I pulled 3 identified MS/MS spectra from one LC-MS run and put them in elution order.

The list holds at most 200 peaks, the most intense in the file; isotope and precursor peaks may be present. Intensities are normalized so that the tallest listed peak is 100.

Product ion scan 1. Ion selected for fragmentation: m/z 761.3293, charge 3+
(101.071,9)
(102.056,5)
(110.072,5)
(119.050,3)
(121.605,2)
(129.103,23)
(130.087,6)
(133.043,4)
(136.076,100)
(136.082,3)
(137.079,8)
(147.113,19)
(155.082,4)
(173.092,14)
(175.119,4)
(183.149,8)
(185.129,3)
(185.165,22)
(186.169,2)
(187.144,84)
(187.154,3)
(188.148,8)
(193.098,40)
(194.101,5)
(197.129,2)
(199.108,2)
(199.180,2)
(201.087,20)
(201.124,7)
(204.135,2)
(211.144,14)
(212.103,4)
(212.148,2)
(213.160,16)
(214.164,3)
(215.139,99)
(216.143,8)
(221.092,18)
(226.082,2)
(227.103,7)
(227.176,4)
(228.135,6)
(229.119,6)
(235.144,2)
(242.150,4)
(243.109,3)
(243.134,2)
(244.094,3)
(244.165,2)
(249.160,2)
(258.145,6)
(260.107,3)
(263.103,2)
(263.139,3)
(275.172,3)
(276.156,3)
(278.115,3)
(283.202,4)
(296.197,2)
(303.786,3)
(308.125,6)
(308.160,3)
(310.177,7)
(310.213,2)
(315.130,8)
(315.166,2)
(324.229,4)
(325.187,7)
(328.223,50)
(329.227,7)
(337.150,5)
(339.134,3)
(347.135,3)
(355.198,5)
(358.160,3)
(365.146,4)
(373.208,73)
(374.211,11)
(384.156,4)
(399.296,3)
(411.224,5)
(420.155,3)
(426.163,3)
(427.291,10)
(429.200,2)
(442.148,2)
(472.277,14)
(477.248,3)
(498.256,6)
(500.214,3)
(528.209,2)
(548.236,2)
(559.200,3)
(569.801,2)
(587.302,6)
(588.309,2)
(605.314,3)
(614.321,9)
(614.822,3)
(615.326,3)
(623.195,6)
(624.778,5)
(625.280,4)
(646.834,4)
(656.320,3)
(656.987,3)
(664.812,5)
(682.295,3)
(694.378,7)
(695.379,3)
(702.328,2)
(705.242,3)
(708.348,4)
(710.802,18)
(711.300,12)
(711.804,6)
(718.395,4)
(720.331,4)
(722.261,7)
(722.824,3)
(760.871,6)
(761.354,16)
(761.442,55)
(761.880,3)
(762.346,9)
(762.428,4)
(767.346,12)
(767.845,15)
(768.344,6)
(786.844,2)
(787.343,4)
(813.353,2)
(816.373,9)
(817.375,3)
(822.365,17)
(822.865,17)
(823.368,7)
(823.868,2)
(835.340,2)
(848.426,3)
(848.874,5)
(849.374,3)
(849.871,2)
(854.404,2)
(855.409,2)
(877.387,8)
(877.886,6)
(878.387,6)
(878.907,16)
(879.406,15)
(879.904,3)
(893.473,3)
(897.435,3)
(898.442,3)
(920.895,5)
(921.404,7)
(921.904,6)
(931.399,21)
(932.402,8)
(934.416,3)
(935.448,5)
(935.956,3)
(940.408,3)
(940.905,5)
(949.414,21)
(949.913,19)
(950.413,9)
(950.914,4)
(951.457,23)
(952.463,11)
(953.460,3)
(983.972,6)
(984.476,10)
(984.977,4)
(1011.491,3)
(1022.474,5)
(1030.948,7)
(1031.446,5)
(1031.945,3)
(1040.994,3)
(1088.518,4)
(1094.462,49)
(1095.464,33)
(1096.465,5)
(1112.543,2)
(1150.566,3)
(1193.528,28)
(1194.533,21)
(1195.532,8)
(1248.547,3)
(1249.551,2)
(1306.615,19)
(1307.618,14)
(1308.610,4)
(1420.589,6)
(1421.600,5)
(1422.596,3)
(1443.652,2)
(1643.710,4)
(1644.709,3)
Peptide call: GYYGSGYIGDC[+57.0215]HPC[+57.0215]PVSTYK picked at isotope +1
Confidence in the match: 0.99
Competing matches: -
Modified residues: carbamidomethylation on C11 and carbamidomethylation on C14
Elemental formula: C101H141N25O32S2
Calculated mass: 2279.9616 Da
From protein: Sushi, von Willebrand factor type A, EGF and pentraxin domain-containing protein 1-like isoform X1 (LOC116286217, A0A6P8GYC5)
Location: 280-299
What each peak is: {"136.076": "imm Y", "193.098": "a2", "951.457": "y8", "129.103": "y1-H2O", "949.414": "y17++", "949.913": "y17++ 13C", "147.113": "y1", "710.802": "y12++", "221.092": "b2", "767.845": "y13++ 13C", "767.346": "y13++", "711.300": "y12++ 13C", "952.463": "y8 13C", "950.413": "y17++ 13C2", "877.387": "y15++", "137.079": "imm Y 13C", "1030.948": "y18++", "694.378": "y6", "921.404": "y16++ 13C", "310.177": "y2", "877.886": "y15++ 13C", "1420.589": "y12", "498.256": "y4", "130.087": "y1-NH3", "308.125": "int. YGS", "768.344": "y13++ 13C2", "878.387": "y15++ 13C2", "921.904": "y16++ 13C2", "711.804": "y12++ 13C2", "624.778": "y10++", "1031.446": "y18++ 13C", "920.895": "y16++", "940.905": "y17-NH3++", "110.072": "imm H", "1421.600": "y12 13C", "848.874": "y14++", "194.101": "a2 13C", "411.224": "y3", "365.146": "int. YGSG", "133.043": "imm C(cam)", "1088.518": "y9", "384.156": "b3", "625.280": "y10++ 13C", "950.914": "y17++ 13C3", "1031.945": "y18++ 13C2", "849.374": "y14++ 13C", "682.295": "y11++", "1248.547": "y10", "695.379": "y6 13C", "940.408": "y17-H2O++", "500.214": "a5", "1422.596": "y12 13C2", "953.460": "y8 13C2", "1249.551": "y10 13C", "528.209": "b5", "849.871": "y14++ 13C2", "855.409": "y7 13C", "854.404": "y7"}

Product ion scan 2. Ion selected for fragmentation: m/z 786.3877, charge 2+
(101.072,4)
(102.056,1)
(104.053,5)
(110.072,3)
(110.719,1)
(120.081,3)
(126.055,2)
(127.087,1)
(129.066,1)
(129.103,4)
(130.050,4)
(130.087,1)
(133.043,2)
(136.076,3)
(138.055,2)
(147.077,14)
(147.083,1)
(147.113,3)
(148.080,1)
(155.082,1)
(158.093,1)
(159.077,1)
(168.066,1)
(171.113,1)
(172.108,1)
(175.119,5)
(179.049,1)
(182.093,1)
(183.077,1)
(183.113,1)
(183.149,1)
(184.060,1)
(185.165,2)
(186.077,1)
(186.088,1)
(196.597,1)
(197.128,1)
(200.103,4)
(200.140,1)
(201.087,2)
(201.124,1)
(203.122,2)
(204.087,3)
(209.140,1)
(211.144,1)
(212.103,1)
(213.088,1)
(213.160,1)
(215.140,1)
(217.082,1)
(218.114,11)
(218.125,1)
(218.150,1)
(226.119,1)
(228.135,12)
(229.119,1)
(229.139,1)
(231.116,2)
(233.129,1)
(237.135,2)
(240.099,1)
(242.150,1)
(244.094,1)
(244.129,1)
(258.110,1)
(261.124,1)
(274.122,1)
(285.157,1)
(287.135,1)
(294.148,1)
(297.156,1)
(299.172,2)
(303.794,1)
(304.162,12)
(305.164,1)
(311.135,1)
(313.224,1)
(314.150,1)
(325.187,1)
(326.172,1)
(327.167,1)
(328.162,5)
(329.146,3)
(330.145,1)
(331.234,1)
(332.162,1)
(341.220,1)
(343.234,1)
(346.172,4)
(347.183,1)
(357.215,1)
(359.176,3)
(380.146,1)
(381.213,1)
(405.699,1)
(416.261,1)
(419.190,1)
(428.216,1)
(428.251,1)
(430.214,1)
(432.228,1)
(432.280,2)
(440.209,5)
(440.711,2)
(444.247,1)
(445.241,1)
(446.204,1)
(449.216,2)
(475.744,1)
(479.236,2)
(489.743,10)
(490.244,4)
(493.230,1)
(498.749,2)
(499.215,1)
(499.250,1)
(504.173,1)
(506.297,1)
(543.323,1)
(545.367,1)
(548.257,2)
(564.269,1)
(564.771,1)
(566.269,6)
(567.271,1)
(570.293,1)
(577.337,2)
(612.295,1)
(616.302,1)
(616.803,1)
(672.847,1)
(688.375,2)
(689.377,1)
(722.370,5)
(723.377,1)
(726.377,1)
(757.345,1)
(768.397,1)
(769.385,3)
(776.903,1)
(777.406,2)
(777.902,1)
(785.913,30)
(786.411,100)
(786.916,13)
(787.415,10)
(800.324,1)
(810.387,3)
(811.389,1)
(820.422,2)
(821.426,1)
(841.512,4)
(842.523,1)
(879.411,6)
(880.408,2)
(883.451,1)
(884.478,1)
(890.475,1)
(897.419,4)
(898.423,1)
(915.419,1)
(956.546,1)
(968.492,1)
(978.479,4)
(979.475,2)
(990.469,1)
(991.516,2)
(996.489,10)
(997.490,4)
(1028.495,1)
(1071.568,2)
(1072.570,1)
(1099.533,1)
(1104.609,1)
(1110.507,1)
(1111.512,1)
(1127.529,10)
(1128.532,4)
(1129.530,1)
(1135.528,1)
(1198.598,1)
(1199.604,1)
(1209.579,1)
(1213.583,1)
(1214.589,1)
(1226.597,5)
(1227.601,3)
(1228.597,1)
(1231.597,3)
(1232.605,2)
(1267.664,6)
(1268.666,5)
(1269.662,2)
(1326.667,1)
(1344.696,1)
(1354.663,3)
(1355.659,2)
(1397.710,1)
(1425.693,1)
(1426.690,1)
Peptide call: HVQNSPFSVMVQAQ
Confidence in the match: 0.99
Competing matches: -
Modified residues: none
Elemental formula: C68H106N20O21S
Calculated mass: 1570.7562 Da
From protein: Filamin-A-like (LOC116305872, A0A6P8IWE9)
Location: 1785-1798
Termini: one end was not made by the enzyme
What each peak is: {"147.077": "y1", "228.135": "int. VQ", "218.114": "y2", "996.489": "b9", "489.743": "b9-H2O++", "1127.529": "b10", "566.269": "b5", "879.411": "b8-H2O", "1226.597": "b11", "328.162": "y3-H2O", "104.053": "imm M", "440.209": "b8-H2O++", "101.072": "imm Q", "130.050": "y1-NH3", "1128.532": "b10 13C", "978.479": "b9-H2O", "997.490": "b9 13C", "200.103": "y2-H2O", "346.172": "y3", "490.244": "b9-H2O++ 13C", "897.419": "b8", "329.146": "y3-NH3", "1354.663": "b12", "1227.601": "b11 13C", "120.081": "imm F", "110.072": "imm H", "359.176": "int. MVQ", "810.387": "b7", "880.408": "b8-H2O 13C", "979.475": "b9-H2O 13C", "201.087": "y2-NH3", "203.122": "int. VM-CO", "440.711": "b8-H2O++ 13C", "231.116": "int. VM", "1355.659": "b12 13C", "237.135": "b2", "548.257": "b5-H2O", "299.172": "int. VQA", "479.236": "b4", "498.749": "b9++", "449.216": "b8++", "332.162": "int. SPF", "347.183": "b3-H2O", "200.140": "int. VQ-CO", "1129.530": "b10 13C2", "1198.598": "a11", "898.423": "b8 13C", "564.269": "b10++", "209.140": "a2", "445.241": "y4", "968.492": "a9", "811.389": "b7 13C", "1425.693": "b13", "129.066": "y1-H2O", "314.150": "int. SPF-H2O", "405.699": "b7++", "229.139": "int. VQ 13C", "499.250": "b9++ 13C", "430.214": "int. MVQA", "1099.533": "a10", "1326.667": "a12", "567.271": "b5 13C", "148.080": "y1 13C", "1110.507": "b10-NH3", "1397.710": "a13", "1426.690": "b13 13C", "428.216": "y4-NH3", "1111.512": "b10-NH3 13C", "564.771": "b10++ 13C", "1199.604": "a11 13C", "1228.597": "b11 13C2", "1209.579": "b11-NH3", "419.190": "int. SPFS", "446.204": "int. NSPF"}

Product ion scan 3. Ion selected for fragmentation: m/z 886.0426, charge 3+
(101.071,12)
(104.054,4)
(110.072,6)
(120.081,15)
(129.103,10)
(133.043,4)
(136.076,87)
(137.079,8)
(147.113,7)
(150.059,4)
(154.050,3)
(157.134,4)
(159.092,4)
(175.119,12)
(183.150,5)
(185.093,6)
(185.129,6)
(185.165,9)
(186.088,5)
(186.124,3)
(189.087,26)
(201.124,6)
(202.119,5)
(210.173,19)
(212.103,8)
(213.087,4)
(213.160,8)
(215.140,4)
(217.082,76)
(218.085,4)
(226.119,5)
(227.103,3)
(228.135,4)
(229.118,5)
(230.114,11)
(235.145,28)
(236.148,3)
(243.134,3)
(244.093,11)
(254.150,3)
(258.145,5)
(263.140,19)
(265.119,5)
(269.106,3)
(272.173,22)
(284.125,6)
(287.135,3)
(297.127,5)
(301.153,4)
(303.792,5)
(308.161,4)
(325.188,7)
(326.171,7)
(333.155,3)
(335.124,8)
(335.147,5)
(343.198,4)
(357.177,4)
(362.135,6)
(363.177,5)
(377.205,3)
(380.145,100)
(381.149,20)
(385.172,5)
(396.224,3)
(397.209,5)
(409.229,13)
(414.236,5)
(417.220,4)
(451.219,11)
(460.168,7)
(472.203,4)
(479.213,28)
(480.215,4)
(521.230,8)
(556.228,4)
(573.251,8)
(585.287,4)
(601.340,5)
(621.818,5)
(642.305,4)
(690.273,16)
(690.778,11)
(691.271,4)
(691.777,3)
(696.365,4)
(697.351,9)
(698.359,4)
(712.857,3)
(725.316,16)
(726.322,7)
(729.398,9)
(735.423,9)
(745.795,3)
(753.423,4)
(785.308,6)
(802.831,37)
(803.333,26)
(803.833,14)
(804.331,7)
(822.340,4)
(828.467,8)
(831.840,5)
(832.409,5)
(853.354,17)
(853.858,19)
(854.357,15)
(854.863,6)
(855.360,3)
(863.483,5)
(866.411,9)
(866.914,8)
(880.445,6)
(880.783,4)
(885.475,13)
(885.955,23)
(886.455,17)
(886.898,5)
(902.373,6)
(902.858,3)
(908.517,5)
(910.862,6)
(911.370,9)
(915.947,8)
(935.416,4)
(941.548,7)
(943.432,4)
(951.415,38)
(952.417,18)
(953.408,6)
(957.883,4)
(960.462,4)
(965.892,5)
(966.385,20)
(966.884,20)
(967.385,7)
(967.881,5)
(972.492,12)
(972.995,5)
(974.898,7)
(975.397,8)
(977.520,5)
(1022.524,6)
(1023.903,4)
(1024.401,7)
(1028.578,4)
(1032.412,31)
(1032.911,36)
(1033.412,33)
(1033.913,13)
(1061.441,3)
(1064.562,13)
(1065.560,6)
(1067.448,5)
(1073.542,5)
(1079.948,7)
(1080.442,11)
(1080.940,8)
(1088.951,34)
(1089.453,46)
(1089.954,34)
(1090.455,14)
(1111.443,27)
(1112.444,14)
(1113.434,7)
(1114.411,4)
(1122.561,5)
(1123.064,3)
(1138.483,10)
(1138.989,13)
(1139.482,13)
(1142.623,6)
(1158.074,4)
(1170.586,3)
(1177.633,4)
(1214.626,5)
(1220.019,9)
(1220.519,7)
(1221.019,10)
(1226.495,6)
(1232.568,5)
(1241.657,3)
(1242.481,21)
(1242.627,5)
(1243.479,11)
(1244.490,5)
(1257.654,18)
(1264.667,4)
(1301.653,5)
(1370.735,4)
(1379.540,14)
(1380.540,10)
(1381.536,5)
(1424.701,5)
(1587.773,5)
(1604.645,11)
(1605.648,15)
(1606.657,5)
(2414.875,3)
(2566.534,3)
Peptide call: SEYVIDQDTPQHMC[+57.0215]PEGFWC[+57.0215]R picked at isotope +1
Confidence in the match: 0.99
Competing matches: -
Modified residues: carbamidomethylation on C14 and carbamidomethylation on C20
Elemental formula: C114H163N31O37S3
Calculated mass: 2654.0988 Da
From protein: Uncharacterized protein LOC116300755 (LOC116300755, A0A6P8IFL6)
Location: 152-172
What each peak is: {"380.145": "b3", "136.076": "imm Y", "217.082": "b2", "1089.453": "y17++ 13C", "951.415": "y7", "802.831": "y12++", "1032.911": "y16++ 13C", "1089.954": "y17++ 13C2", "1088.951": "y17++", "1033.412": "y16++ 13C2", "1032.412": "y16++", "235.145": "int. YV-CO", "479.213": "b4", "1111.443": "y8", "189.087": "a2", "803.333": "y12++ 13C", "1242.481": "y9", "966.385": "y15-NH3++", "966.884": "y15-NH3++ 13C", "381.149": "b3 13C", "853.858": "y13++ 13C", "263.140": "int. YV", "952.417": "y7 13C", "853.354": "y13++", "690.273": "y10++", "725.316": "y5", "854.357": "y13++ 13C2", "120.081": "imm F", "1605.648": "y12 13C", "1090.455": "y17++ 13C3", "1379.540": "y10", "1112.444": "y8 13C", "803.833": "y12++ 13C2", "1138.989": "y18++ 13C", "1033.913": "y16++ 13C3", "1139.482": "y18++ 13C2", "175.119": "y1", "101.071": "imm Q", "1243.479": "y9 13C", "244.093": "int. DQ", "690.778": "y10++ 13C", "1604.645": "y12", "1080.442": "y17-NH3++", "451.219": "a4", "1221.019": "y19++ 13C2", "1380.540": "y10 13C", "1138.483": "y18++", "911.370": "y14++ 13C", "1220.019": "y19++", "185.165": "int. VI-CO", "213.160": "int. VI", "975.397": "y15++ 13C", "1080.940": "y17-NH3++ 13C", "137.079": "imm Y 13C", "521.230": "y3", "967.385": "y15-NH3++ 13C2", "1220.519": "y19++ 13C", "726.322": "y5 13C", "460.168": "int. DQDT", "974.898": "y15++", "804.331": "y12++ 13C3", "1079.948": "y17-H2O++", "1024.401": "y16-NH3++ 13C", "910.862": "y14++", "110.072": "imm H", "854.863": "y13++ 13C3", "362.135": "b3-H2O", "284.125": "int. PEG", "201.124": "int. ID-CO", "967.881": "y15-NH3++ 13C3", "1381.536": "y10 13C2", "1244.490": "y9 13C2", "335.147": "y2", "229.118": "int. ID", "363.177": "int. PQH", "965.892": "b16++", "226.119": "int. PQ", "1606.657": "y12 13C2", "556.228": "y8++", "218.085": "b2 13C", "480.215": "b4 13C", "1023.903": "y16-NH3++", "133.043": "imm C(cam)", "472.203": "int. IDQD", "104.054": "imm M", "159.092": "imm W", "357.177": "int. IDQ", "745.795": "y11-NH3++", "269.106": "int. HM", "227.103": "int. PE", "236.148": "int. YV-CO 13C"}

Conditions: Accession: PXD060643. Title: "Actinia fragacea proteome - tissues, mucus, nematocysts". The sample material stems from Actinia fragacea. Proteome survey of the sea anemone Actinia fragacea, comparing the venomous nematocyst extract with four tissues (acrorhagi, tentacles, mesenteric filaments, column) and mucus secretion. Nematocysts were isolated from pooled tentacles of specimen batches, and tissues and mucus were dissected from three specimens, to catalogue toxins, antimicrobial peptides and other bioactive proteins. The sample: extract: SDT buffer protein extract, trypsin digest. The protease used was trypsin. The peptide ions were fragmented by HCD; the mass spectrometer was Q Exactive HF.